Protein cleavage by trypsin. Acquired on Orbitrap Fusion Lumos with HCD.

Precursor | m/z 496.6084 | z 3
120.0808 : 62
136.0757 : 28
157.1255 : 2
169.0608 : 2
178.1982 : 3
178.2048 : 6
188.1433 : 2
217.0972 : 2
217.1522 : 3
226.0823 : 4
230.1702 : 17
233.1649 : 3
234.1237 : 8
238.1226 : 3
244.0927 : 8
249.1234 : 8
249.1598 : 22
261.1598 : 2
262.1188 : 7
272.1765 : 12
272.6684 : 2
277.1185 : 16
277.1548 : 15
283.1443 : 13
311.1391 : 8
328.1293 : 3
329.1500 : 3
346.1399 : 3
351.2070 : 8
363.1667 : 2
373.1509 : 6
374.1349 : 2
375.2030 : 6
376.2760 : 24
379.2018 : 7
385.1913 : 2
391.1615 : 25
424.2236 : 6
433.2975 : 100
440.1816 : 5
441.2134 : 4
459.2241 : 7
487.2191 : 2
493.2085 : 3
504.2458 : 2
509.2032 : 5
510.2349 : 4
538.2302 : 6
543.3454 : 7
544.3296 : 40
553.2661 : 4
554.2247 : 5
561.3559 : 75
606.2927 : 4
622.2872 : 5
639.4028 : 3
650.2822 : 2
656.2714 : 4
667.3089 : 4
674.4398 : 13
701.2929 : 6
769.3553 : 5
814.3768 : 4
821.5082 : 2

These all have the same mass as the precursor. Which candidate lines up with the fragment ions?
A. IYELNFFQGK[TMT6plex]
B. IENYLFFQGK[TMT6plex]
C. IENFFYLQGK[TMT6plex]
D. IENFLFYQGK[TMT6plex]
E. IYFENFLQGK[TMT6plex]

Choice E, IYFENFLQGK[TMT6plex]. Number of matched b and y ions: 5 for A, 4 for B, 7 for C, 5 for D and 11 for E.

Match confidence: 0.99
Peak assignments: 120.0808 [immonium F], 136.0757 [immonium Y], 217.1522 [y2++], 226.0823 [int EN-H2O], 230.1702 [whole tag], 233.1649 [int FL-CO], 234.1237 [int NF-CO], 244.0927 [int EN], 249.1234 [int FE-CO], 249.1598 [a2], 261.1598 [int FL], 262.1188 [int NF], 272.6684 [y3-NH3++], 277.1185 [int FE], 277.1548 [b2], 283.1443 [int YF-CO], 311.1391 [int YF], 373.1509 [int FEN-H2O], 375.2030 [int NFL], 376.2760 [y1], 391.1615 [int FEN], 424.2236 [b3], 433.2975 [y2], 440.1816 [int YFE], 504.2458 [int ENFL], 538.2302 [int FENF], 543.3454 [y3-H2O], 544.3296 [y3-NH3], 553.2661 [b4], 554.2247 [int YFEN], 561.3559 [y3], 650.2822 [b5-NH3], 667.3089 [b5], 674.4398 [y4], 814.3768 [b6], 821.5082 [y5]